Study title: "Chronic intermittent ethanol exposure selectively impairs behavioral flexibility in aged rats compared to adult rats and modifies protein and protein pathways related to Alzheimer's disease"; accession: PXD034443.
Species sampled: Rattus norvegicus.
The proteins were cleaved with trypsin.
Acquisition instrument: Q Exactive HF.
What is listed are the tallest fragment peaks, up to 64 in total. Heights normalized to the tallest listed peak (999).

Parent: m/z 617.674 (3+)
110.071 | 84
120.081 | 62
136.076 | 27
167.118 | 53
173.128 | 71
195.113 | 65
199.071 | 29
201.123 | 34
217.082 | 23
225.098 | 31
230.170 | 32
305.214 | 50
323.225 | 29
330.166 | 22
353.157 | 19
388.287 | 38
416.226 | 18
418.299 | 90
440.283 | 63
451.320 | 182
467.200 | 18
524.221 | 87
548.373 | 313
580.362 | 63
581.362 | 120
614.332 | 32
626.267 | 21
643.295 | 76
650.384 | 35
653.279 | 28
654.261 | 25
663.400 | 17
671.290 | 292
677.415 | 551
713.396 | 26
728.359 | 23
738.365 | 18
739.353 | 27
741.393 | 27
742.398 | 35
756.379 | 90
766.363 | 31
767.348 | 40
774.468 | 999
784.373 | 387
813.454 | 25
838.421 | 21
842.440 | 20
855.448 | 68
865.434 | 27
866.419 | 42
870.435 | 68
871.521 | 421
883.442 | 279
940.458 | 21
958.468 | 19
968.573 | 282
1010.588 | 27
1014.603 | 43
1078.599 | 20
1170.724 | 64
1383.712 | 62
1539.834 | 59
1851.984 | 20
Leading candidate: HSQNGFIVPPPPEK[TMTpro] - very high, 99%
Modifications: a TMTpro tag on K14; Formula: C79[13C]7H132N20[15N]2O23; Monoisotopic mass: 1850.0011 Da; Matched intensity: 73%; Bond coverage: 12 of 13; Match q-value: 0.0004; Source protein: Sorting nexin-1 (Snx1, Q99N27); Location: 201-214; Organism: Rattus norvegicus; Residues whose order the peaks leave open: H1-S2
Ion assignments: 110.071 [immonium H]; 120.081 [immonium F]; 167.118 [int PP-CO]; 195.113 [int PP]; 225.098 [b2]; 305.214 [cleaved tag]; 353.157 [b3]; 451.320 [y1]; 467.200 [b4]; 524.221 [b5]; 580.362 [y2]; 643.295 [a6]; 653.279 [b6-H2O]; 654.261 [b6-NH3]; 671.290 [b6]; 677.415 [y3]; 756.379 [a7]; 766.363 [b7-H2O]; 767.348 [b7-NH3]; 774.468 [y4]; 784.373 [b7]; 855.448 [a8]; 865.434 [b8-H2O]; 866.419 [b8-NH3]; 871.521 [y5]; 883.442 [b8]; 968.573 [y6]